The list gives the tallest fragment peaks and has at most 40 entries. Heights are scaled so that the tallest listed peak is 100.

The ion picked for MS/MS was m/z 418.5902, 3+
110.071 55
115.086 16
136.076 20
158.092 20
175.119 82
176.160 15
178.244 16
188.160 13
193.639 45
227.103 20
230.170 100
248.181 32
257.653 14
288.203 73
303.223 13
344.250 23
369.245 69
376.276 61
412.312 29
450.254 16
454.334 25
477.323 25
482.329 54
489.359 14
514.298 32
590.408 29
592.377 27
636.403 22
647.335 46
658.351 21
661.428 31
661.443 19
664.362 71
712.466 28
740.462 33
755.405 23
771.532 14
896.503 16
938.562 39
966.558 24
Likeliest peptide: (+229.16)-RIPGSPEIR, probability 0.99
Modifications: a TMT 6/10/11-plex tag on the N-terminus; Formula: C52[13C]4H97N16[15N]O15; Monoisotopic mass: 1252.7455 Da; Mass error: +2.6 ppm; Matched intensity: 46%; Bonds covered: 6 of 8; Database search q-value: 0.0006; Protein match: Insulin-like growth factor-binding protein 1 (IGFBP1, P08833); Protein positions: 238-246; Protein's organism: Homo sapiens
Explained peaks: 230.170 -> cleaved tag, 175.119 -> y1, 288.203 -> y2, 482.329 -> b2-NH3, 193.639 -> b1(2+), 938.562 -> a7, 740.462 -> b5, 514.298 -> y4, 712.466 -> a5, 966.558 -> b7, 755.405 -> y7, 636.403 -> b4-NH3, 658.351 -> y6, 158.092 -> y1-NH3, 257.653 -> y4(2+)

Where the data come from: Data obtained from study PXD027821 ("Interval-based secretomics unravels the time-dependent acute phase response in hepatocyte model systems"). Organism(s): Homo sapiens. Digestion of the proteins employed trypsin. Spectrometer: Q Exactive.